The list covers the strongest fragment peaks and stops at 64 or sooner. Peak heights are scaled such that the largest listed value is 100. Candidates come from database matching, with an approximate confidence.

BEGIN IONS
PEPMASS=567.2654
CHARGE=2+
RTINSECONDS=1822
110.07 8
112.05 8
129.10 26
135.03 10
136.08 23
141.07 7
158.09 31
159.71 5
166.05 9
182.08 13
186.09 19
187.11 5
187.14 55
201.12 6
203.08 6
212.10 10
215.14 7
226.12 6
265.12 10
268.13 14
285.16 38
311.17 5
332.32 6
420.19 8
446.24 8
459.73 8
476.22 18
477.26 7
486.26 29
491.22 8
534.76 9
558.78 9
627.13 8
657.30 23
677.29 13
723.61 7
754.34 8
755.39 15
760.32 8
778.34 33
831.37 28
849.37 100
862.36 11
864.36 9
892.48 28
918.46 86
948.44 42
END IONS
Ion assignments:
mz,ion
182.08,y1 +Y
420.19,y3 +HT
491.22,y4 +A
677.29,y6 +GE
778.34,y7 +T
849.37,y8 +A
948.44,y9 +V
186.09,b2 +NA
285.16,b3 +V
265.12,y2-H2O
760.32,y7-H2O
831.37,y8-H2O
268.13,b3-NH3
158.09,a2
110.07,imm H
136.08,imm Y
Putative IDs: {"NAVATGEAHTY": "very strong, 99%"}
Mods: none
Precursor mass error: +1.2 ppm
Share of listed intensity explained: 46%
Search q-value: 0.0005
Protein: Sushi, von Willebrand factor type A, EGF and pentraxin domain-containing protein 1 (SVEP1, Q4LDE5)
Measured neutral mass: 1132.516 Da
Order not fixed by the main ion series: N1-A2, G6-E7, H9-T10

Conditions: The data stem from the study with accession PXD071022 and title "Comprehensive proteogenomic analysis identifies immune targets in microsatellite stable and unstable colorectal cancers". The biological source of the sample is Homo sapiens. Conditions of this sample: material: primary tumor tissue (sigmoid colon); clinical group: colon adenocarcinoma; extract: HLA class I peptides (W6/32 immunoprecipitation). There was no protease digestion in this experiment. For these measurements the instrument was Orbitrap Ascend.